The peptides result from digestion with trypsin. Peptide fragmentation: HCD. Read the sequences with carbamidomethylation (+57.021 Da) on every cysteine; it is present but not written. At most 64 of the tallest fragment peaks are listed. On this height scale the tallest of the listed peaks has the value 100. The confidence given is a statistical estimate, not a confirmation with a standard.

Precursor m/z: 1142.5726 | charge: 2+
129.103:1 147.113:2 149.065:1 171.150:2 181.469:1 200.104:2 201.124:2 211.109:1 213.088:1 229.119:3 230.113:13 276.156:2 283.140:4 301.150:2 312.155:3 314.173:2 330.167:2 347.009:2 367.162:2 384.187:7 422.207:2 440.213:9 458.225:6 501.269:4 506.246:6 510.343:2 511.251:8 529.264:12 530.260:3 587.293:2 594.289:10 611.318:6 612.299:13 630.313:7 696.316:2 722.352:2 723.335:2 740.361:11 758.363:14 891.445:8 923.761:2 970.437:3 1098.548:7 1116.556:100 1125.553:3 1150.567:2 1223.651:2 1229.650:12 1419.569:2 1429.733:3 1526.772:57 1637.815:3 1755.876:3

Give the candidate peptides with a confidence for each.
1. EVTQATQPEAIPQGTNITEEK	almost certain

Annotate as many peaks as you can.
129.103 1 y1-H2O
147.113 2 y1
149.065 1 none
171.150 2 none
181.469 1 none
200.104 2 internal QA
201.124 2 a2
211.109 1 b2-H2O
213.088 1 none
229.119 3 b2
230.113 13 internal TQ
276.156 2 y2
283.140 4 internal PQG
301.150 2 internal TQA
312.155 3 b3-H2O
314.173 2 internal EAI
330.167 2 b3
347.009 2 none
367.162 2 none
384.187 7 internal PQGT
422.207 2 none
440.213 9 b4-H2O
458.225 6 b4
501.269 4 a5
506.246 6 y4
510.343 2 none
511.251 8 b5-H2O
529.264 12 b5
530.260 3 none
587.293 2 none
594.289 10 none
611.318 6 internal PQGTNI
612.299 13 b6-H2O
630.313 7 b6
696.316 2 none
722.352 2 none
723.335 2 none
740.361 11 b7-H2O
758.363 14 b7
891.445 8 y8
923.761 2 none
970.437 3 none
1098.548 7 y10-H2O
1116.556 100 y10
1125.553 3 none
1150.567 2 b11-H2O
1223.651 2 none
1229.650 12 y11
1419.569 2 none
1429.733 3 y13
1526.772 57 y14
1637.815 3 y15-NH3
1755.876 3 y16

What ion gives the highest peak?
The peak at m/z 1116.556 comes from y10, that is, the last 10 residues (PQGTNITEEK), charge 1+.

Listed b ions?
b2, b3, b4, b5, b6 and b7.